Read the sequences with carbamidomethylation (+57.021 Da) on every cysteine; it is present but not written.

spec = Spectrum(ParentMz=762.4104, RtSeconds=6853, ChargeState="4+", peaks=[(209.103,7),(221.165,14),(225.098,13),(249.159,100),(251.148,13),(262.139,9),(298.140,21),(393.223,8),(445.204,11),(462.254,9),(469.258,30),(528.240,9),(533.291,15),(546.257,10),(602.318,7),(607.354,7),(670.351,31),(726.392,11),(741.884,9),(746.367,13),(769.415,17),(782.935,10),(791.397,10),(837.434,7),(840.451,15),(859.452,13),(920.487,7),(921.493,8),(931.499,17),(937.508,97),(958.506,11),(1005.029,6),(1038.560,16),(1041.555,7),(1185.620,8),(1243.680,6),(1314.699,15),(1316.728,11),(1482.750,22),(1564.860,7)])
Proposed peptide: no reliable match

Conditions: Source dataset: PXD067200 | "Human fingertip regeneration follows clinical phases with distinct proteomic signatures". This one is from Homo sapiens. Experimental condition: material: wound fluid; clinical group: fingertip amputation wound; treatment: silicone finger cap. Enzyme used for proteolysis: trypsin. MS used: Q Exactive HF.